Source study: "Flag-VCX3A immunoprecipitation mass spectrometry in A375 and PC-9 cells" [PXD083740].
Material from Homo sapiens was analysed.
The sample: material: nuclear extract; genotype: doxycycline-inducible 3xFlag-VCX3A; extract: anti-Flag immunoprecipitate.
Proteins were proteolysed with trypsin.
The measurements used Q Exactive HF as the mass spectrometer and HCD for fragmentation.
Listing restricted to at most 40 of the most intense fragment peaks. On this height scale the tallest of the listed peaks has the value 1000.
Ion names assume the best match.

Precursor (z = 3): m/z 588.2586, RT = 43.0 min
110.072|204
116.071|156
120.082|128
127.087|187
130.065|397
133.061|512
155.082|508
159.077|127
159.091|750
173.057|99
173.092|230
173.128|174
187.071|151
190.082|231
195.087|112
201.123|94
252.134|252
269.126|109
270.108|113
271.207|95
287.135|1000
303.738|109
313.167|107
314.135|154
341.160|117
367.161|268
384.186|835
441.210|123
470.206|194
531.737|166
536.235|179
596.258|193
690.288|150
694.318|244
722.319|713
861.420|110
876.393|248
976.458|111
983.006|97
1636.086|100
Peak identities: 133.06 is y1, 190.08 is y2, 287.14 is y3, 384.19 is y4, 441.21 is y5, 195.09 is b2, 536.24 is b5, 722.32 is b6, 876.39 is b8, 531.74 is b9(2+), 596.26 is b10(2+), 690.29 is b12(2+), 173.06 is y2-NH3, 269.13 is y3-H2O, 270.11 is y3-NH3, 367.16 is y4-NH3, 314.14 is b3-H2O, 694.32 is a6, 127.09 is internal PG-CO, 155.08 is internal PG, 252.13 is internal GPP, 341.16 is internal GWP, 470.21 is internal PGWE, 110.07 is immonium H, 120.08 is immonium F, 159.09 is immonium W
Candidate sequences:
1) HGHFGWPGWEMGPPGN | high
Modifications: none; Elemental formula: C82H103N23O20S; Error: +3.9 ppm; Matched intensity: 79%; Bonds covered: 11 of 15; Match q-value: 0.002; Taxon: Homo sapiens; Peptide ends: one end was not made by the enzyme